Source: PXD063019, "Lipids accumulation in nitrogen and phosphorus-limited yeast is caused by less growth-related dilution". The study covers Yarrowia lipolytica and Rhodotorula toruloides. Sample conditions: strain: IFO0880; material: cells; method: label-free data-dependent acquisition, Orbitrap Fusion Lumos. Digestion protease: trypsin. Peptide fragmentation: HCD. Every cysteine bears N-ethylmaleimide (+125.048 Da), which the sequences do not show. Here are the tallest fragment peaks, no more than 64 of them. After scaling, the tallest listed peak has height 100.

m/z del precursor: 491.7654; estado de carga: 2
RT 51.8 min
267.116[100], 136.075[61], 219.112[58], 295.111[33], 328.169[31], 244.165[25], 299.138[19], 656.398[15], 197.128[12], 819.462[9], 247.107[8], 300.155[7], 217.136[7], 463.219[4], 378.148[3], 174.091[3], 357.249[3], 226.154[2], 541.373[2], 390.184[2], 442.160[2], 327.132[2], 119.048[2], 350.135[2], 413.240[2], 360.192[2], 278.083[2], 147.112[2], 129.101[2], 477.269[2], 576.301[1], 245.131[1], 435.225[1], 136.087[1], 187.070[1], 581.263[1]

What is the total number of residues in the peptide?
Peptide length = 8 residues.

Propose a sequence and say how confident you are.
YYDALIPK
Confidence: 99%
Next best: -

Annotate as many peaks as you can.
129.101	y1-H2O
136.075	Imm-Y
147.112	y1
226.154	y2-H2O
244.165	y2
299.138	a2
300.155	internal DAL
327.132	b2
350.135	internal YDA
357.249	y3
413.240	internal DALI
442.160	b3
463.219	internal YDAL
541.373	y5
656.398	y6
819.462	y7

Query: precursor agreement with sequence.
Expected m/z 491.7658; deviation -0.9 ppm.

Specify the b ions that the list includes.
b2 and b3.